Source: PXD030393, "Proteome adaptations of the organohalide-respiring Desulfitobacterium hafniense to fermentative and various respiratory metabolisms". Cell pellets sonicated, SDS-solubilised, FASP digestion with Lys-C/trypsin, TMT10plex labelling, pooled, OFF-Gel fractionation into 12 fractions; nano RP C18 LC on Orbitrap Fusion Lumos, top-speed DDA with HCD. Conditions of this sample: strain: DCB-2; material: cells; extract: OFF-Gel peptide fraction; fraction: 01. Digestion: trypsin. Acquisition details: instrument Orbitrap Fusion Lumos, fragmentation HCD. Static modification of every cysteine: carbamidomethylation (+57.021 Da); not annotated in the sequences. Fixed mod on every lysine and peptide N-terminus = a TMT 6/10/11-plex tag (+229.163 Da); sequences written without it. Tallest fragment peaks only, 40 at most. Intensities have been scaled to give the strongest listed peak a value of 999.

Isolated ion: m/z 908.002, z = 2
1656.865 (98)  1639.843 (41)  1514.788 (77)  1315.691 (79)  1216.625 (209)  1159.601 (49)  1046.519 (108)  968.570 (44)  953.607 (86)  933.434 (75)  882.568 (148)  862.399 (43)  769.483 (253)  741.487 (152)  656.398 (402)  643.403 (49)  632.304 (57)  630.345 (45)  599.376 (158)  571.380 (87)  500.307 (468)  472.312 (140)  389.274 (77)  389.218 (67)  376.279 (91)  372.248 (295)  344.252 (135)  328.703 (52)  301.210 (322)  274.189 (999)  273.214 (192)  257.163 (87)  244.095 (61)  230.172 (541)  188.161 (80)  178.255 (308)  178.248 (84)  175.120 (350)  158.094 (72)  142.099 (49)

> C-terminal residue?
R (arginine).

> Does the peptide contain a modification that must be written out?
No, none.

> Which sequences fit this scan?
1. AAQVGILATENEDVR (confidence 0.99)

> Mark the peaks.
158.094 y1-17, 175.120 y1, 230.172 tag ion, 244.095 int. EN, 257.163 y2-17, 273.214 a1, 274.189 y2, 301.210 b1, 344.252 a2, 372.248 b2, 389.218 y3, 472.312 a3, 500.307 b3, 571.380 a4, 599.376 b4, 632.304 y5, 656.398 b5, 741.487 a6, 769.483 b6, 862.399 y7, 882.568 b7, 933.434 y8, 953.607 b8, 1046.519 y9, 1159.601 y10, 1216.625 y11, 1315.691 y12, 1514.788 y14

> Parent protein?
Hydroxylamine reductase (hcp, B8FWP2), residues 129 to 143.